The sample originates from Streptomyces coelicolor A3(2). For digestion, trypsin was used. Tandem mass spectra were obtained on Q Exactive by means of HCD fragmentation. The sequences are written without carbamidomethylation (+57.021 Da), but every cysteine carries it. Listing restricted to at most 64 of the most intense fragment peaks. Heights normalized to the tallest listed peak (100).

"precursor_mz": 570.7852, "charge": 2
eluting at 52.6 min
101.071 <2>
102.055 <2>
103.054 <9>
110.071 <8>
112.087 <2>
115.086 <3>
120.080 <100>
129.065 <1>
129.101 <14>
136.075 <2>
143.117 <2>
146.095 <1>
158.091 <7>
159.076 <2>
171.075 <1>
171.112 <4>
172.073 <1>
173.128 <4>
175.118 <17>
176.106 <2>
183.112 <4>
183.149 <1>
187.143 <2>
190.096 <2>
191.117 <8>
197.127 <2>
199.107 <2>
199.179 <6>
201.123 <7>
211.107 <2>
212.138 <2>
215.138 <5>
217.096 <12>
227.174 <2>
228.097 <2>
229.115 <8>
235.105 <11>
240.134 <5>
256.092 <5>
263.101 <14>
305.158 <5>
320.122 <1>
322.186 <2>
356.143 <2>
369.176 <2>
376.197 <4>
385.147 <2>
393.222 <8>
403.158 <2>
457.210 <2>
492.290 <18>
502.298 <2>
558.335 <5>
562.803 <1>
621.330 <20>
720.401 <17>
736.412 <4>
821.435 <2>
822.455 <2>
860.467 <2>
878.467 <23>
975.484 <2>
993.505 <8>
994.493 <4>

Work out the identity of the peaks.
175.118 -> y1 | 322.186 -> y2 | 393.222 -> y3 | 492.290 -> y4 | 621.330 -> y5 | 720.401 -> y6 | 878.467 -> y8 | 263.101 -> b2 | 320.122 -> b3 | 158.091 -> y1-NH3 | 305.158 -> y2-NH3 | 376.197 -> y3-NH3 | 975.484 -> y9-H2O | 403.158 -> b4-H2O | 235.105 -> a2 | 143.117 -> internal VA-CO | 159.076 -> internal GT | 171.112 -> internal VA | 173.128 -> internal TV-CO | 183.112 -> internal TV-H2O | 201.123 -> internal TV | 211.107 -> internal VE-H2O | 229.115 -> internal VE | 102.055 -> E immonium | 112.087 -> R-NH3 immonium | 120.080 -> F immonium

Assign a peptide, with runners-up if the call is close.
FDGTVEVAFR, 99%

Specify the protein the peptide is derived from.
Large ribosomal subunit protein uL1 (rplA, P48950), residues 38 to 47.

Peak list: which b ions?
b2 and b3.

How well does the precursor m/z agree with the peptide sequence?
The error is -4.6 ppm, given a calculated m/z of 570.7878.